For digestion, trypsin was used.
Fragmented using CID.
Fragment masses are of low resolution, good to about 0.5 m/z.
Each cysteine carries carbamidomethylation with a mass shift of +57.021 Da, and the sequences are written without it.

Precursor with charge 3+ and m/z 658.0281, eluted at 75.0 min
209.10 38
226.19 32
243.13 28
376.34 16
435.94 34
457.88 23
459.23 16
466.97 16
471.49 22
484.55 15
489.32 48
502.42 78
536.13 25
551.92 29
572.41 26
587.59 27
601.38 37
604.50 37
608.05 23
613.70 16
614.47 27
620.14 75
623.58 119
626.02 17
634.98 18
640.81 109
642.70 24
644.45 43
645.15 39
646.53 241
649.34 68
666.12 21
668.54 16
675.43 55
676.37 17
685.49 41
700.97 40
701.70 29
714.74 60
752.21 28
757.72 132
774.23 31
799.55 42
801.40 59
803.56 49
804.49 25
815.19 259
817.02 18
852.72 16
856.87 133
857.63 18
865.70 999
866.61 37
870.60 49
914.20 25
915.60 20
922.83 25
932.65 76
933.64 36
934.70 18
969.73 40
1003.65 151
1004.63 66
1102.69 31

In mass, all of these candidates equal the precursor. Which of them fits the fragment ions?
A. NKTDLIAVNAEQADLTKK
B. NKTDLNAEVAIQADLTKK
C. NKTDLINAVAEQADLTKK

Select C (NKTDLINAVAEQADLTKK).

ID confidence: near certain
Explained peaks: [(226.19, "b2-NH3"), (376.34, "y3"), (471.49, "y4-H2O"), (502.42, "y9^2+"), (551.92, "y10^2+"), (572.41, "b5"), (604.50, "y5"), (640.81, "b12-H2O^2+ or b12-NH3^2+"), (644.45, "y12^2+"), (675.43, "y6"), (676.37, "y6 isotope"), (685.49, "b6"), (700.97, "y13^2+"), (757.72, "y14^2+"), (799.55, "b7"), (803.56, "y7"), (804.49, "y7 isotope"), (815.19, "y15^2+"), (856.87, "y16-H2O^2+ or y16-NH3^2+"), (865.70, "y16^2+"), (870.60, "b8"), (915.60, "y8-NH3"), (932.65, "y8"), (933.64, "y8 isotope"), (969.73, "b9"), (1003.65, "y9"), (1004.63, "y9 isotope"), (1102.69, "y10")]